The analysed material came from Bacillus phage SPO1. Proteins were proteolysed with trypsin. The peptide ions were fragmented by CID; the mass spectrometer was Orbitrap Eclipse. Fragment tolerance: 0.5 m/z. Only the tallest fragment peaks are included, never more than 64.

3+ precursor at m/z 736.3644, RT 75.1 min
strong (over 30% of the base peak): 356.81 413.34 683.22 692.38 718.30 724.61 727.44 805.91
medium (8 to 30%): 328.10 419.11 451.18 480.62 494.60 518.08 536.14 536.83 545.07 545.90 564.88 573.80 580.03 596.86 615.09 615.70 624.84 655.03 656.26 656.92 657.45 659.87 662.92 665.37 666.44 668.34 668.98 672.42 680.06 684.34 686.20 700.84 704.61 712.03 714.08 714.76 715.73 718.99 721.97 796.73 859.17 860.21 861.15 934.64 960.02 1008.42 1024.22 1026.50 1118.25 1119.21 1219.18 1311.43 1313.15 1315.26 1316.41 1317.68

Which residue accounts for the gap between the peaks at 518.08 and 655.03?
The step is 136.95; histidine (H) has residue mass 137.06 and matches it.

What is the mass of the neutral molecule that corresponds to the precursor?
The calculation (m/z − 1.00728) × 3 returns 2206.071 Da.

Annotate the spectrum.
b3²⁺ 328.10
b4²⁺ or y6²⁺ 356.81
b5²⁺ 413.34
b1 419.11
y8²⁺ 480.62
b6²⁺ 494.60
b2 518.08
b7²⁺ 545.07
b8²⁺ 573.80
y5-NH3 580.03
y5 or y16³⁺ 596.86
b3 655.03
b16³⁺ 692.38
y6 712.03
b12²⁺ 805.91
y7 859.17
y7 13C 860.21
y8 960.02
y10 1118.25
y11 1219.18

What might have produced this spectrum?
[TMTpro]-NVHGLYTGTTFDQQHAN
Confidence: high
Also possible: nothing close

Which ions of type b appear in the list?
b1, b2, b3, b5, b6, b7, b8, b12 and b16.

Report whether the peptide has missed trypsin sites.
None were missed.

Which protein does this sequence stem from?
Gene 40 protein (40, O48396), residues 295 to 311.